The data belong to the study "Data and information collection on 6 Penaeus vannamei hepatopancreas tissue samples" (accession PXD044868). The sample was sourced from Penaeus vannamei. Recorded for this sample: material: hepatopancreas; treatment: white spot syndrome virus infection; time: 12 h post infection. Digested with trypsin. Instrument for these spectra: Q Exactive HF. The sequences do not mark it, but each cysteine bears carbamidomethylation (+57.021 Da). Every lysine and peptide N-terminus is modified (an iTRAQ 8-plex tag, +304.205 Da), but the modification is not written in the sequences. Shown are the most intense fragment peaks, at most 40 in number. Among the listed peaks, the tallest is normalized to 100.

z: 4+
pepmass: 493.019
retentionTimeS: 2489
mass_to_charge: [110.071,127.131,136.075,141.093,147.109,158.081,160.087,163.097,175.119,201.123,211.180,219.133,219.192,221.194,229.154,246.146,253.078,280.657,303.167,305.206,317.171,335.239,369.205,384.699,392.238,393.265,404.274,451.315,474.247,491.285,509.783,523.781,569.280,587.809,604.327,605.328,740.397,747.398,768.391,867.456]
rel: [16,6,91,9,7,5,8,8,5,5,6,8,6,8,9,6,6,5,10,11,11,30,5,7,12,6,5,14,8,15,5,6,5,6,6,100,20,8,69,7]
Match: SVFHDGVQILEQHR
Match confidence: likely
Alternatives: none found
Measured neutral mass: 1968.047 Da
Fragment matches: 110.07 (Imm-H), 175.12 (y1), 474.25 (b6(2+)), 523.78 (b7(2+)), 569.28 (y4), 587.81 (b8(2+))